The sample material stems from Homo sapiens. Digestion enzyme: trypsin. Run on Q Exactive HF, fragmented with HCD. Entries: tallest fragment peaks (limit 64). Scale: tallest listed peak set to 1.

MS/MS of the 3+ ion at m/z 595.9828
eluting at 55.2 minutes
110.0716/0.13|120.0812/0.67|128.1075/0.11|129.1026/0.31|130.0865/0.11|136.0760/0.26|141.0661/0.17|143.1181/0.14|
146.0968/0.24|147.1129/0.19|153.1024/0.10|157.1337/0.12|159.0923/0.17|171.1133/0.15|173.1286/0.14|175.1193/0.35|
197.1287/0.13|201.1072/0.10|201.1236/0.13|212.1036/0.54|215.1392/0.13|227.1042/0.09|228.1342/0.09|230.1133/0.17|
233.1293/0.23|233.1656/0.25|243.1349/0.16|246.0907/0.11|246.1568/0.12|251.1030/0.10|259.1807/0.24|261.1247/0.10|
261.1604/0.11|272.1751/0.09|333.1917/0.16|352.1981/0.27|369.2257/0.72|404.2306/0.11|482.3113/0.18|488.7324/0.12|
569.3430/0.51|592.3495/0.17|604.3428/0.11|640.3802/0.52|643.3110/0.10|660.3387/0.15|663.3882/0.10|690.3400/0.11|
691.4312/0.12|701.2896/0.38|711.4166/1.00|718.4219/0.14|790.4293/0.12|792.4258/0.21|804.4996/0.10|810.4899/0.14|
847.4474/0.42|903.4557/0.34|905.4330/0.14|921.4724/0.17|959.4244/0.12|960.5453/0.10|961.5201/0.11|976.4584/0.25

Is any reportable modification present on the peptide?
No modification to report.

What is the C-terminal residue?
R, that is, arginine.

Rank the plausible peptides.
FLNEGVMNAVAASLPPR - very strong

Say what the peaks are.
| m/z | ion |
|---|---|
| 120.08 | imm. F |
| 143.12 | AV-CO internal |
| 171.11 | AV internal |
| 173.13 | SL-CO internal |
| 175.12 | y_1 |
| 201.12 | SL internal |
| 212.10 | AAS-H2O internal |
| 228.13 | LN internal |
| 230.11 | AAS internal |
| 233.17 | a_2 |
| 246.09 | MN internal |
| 261.16 | b_2 |
| 272.18 | y_2 |
| 352.20 | y_3-NH3 |
| 369.23 | y_3 |
| 482.31 | y_4 |
| 569.34 | y_5 |
| 604.34 | y_12-H2O²⁺ |
| 640.38 | y_6 |
| 643.31 | b_6-NH3 |
| 660.34 | b_6 |
| 711.42 | y_7 |
| 810.49 | y_8 |
| 959.42 | b_9-NH3 |
| 976.46 | b_9 |